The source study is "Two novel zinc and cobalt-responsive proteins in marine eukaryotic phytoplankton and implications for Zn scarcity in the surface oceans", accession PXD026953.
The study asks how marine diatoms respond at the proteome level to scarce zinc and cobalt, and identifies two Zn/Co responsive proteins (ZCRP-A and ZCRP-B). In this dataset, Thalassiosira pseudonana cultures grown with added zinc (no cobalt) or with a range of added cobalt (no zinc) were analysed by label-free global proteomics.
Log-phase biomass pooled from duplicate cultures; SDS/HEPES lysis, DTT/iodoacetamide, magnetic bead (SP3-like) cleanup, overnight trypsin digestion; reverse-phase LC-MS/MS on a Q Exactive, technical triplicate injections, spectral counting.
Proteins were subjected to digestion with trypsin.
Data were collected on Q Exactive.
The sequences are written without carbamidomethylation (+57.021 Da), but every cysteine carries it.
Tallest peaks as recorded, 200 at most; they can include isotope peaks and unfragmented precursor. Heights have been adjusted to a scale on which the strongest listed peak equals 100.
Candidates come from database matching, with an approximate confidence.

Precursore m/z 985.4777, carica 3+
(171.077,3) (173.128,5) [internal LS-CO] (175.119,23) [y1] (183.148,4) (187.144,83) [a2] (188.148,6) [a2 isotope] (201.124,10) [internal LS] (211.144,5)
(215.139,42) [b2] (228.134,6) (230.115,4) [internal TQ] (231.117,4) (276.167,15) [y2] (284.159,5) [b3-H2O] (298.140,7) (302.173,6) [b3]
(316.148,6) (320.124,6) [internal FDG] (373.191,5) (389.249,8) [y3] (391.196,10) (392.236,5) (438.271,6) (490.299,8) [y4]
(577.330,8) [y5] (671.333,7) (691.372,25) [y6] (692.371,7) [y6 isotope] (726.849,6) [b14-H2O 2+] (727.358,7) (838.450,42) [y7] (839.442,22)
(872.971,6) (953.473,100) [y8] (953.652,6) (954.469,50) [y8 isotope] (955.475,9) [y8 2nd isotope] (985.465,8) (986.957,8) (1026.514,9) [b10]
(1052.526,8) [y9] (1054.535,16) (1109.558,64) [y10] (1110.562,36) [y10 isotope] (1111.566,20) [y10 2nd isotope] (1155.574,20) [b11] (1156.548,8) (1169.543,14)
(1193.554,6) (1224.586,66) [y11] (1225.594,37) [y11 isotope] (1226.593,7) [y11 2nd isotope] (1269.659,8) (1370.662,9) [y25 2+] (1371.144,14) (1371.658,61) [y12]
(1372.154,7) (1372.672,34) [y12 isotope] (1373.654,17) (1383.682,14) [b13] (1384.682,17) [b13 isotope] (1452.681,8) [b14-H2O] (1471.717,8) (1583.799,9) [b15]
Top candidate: TLSSSTQAHIEIDSLFDGVDFNSTITR, strong
Elemental formula: C127H200N34O47; Calculated monoisotopic mass: 2953.4305 Da; Matched intensity: 80%; Cleavages seen: 17 of 26; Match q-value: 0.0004; Protein: Heat shock protein 70 (hsp70, B8C635); Position in protein: 275-301; Observed mass: 2953.411 Da; Order not shown by the fragments: T1-L2, S4-I10, I12-D13, S14-L15